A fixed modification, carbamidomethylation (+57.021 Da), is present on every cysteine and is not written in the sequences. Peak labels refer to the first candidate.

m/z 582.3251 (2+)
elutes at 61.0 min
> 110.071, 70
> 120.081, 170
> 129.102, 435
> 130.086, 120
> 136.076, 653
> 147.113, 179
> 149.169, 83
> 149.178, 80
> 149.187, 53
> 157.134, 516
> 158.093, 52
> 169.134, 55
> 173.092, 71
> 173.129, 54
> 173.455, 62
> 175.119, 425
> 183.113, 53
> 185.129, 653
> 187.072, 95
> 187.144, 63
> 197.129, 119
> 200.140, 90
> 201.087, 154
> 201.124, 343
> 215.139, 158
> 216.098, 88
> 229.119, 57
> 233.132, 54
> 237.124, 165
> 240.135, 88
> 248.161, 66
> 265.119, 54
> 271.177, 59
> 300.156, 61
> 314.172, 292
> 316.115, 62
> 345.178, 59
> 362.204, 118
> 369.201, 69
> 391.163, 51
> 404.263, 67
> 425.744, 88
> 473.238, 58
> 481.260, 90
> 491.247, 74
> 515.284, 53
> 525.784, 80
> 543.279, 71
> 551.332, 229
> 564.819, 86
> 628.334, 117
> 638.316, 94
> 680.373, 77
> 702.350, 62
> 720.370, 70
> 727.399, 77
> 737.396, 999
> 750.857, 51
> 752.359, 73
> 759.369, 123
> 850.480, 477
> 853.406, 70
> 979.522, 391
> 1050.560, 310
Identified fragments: [(120.081, "immonium F"), (157.134, "a2"), (158.093, "y1-NH3"), (173.092, "int AE-CO"), (175.119, "y1"), (185.129, "b2"), (187.072, "int GE"), (201.087, "int AE"), (300.156, "int EIG"), (314.172, "b3"), (369.201, "y6++"), (404.263, "y3"), (425.744, "y7++"), (481.260, "y8-H2O++"), (525.784, "y9++"), (551.332, "y4"), (680.373, "y5"), (720.370, "y6-NH3"), (737.396, "y6"), (850.480, "y7"), (979.522, "y8"), (1050.560, "y9")]
Peptide matches:
1) IAEIGEFTKR [very high]
Mods: none; Chemical formula: C52H86N14O16; Calculated mass: 1162.6346 Da; Backbone bonds with an ion: 8 of 9; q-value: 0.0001; Observed mass: 1162.636 Da

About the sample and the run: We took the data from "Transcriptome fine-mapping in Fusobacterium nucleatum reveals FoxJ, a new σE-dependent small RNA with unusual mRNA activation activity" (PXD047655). Sample from Fusobacterium nucleatum subsp. nucleatum ATCC 23726. Recorded for this sample: strain: ATCC 23726; material: cells; genome: NZ_CP028109.1. Digestion of the proteins employed trypsin. For these measurements the instrument was Orbitrap Fusion and fragmentation was done by HCD.